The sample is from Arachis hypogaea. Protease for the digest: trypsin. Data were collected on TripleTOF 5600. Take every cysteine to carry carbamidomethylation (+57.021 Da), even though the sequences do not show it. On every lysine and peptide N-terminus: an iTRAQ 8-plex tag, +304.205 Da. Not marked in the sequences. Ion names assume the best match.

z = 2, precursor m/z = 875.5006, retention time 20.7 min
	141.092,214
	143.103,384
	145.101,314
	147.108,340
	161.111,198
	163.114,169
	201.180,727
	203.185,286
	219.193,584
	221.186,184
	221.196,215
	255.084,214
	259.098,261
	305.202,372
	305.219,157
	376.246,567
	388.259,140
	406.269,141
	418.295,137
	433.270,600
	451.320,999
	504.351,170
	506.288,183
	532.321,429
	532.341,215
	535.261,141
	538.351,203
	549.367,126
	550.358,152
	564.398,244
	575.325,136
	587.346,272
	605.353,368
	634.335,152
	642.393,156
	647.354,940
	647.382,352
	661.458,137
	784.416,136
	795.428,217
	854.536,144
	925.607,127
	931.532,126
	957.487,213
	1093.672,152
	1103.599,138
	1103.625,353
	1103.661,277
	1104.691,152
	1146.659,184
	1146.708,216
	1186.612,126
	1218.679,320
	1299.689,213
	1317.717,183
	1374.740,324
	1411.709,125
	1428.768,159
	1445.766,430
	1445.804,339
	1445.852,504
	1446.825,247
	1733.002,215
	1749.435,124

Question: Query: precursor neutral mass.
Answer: That works out to 1748.987 Da: (m/z − 1.00728) × 2.

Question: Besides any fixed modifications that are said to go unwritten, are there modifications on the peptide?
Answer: Yes, it has deamidation on N4.

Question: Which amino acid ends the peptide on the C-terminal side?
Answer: Lysine, K.

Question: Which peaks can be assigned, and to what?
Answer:
- y1 +K, 451.320
- y2 +I, 564.398
- y6, 1103.625
- y7 +N(deam), 1218.679
- y8 +V, 1317.717
- y9 +G, 1374.740
- b1 +A, 376.246
- b2 +G, 433.270
- b3 +V, 532.341
- b4 +N(deam), 647.354
- b6 +FY, 957.487
- b8 +TQ, 1186.612
- b9 +I, 1299.689
- a3, 504.351

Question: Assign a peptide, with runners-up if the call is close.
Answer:
1. AGVN(deam)FYTQIK | 99%

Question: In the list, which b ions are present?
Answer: b1, b2, b3, b4, b6, b8 and b9.